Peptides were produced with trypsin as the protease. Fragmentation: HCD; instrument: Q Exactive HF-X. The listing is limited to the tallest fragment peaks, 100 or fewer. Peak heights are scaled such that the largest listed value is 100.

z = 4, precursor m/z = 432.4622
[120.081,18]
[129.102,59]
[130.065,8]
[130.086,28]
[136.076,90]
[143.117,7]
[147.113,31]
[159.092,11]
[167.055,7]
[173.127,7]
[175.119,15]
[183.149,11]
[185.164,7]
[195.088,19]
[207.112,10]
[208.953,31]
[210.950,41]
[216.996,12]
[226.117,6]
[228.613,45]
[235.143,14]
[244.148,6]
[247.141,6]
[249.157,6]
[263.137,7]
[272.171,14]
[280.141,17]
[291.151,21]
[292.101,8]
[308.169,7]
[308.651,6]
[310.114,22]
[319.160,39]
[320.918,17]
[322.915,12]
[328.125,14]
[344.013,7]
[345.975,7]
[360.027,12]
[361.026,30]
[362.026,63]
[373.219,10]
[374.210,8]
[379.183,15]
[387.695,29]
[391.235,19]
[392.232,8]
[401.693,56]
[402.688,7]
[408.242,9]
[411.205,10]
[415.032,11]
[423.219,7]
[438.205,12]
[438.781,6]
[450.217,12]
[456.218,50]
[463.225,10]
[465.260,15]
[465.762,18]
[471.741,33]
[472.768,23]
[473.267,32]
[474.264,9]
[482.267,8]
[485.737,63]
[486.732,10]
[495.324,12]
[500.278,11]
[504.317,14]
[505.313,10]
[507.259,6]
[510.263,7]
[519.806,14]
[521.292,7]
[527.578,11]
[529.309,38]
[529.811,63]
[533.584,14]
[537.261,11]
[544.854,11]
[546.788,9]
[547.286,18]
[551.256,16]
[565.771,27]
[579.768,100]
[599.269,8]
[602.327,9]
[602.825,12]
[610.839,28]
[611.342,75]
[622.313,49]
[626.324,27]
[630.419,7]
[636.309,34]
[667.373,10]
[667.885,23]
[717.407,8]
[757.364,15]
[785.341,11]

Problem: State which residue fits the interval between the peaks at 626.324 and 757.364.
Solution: The gap comes to 131.040. The residue that fits is methionine (M), residue mass 131.040.

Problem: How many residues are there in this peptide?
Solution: Its length is 15 residues.

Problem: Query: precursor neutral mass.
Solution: 1725.820 Da. Working: subtract the proton mass 1.00728 from the m/z, then multiply by 4.

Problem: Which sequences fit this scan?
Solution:
#1 MRRDGWPAMGIHGDK (0.99)

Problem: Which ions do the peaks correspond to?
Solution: 147.11 -> y1 | 319.16 -> y3 | 456.22 -> y4 | 228.61 -> y4^2 | 626.32 -> y6 | 757.36 -> y7 | 379.18 -> y7^2 | 463.23 -> y9^2 | 280.14 -> b4^2 | 308.65 -> b5^2 | 401.69 -> b6^2 | 450.22 -> b7^2 | 485.74 -> b8^2 | 551.26 -> b9^2 | 579.77 -> b10^2 | 636.31 -> b11^2 | 527.58 -> b14^3 | 129.10 -> y1-H2O | 130.09 -> y1-NH3 | 438.21 -> y4-H2O | 599.27 -> b5-NH3 | 308.17 -> int. GIH | 310.11 -> int. HGD | 159.09 -> imm W

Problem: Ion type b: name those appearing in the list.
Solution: b4, b5, b6, b7, b8, b9, b10, b11 and b14.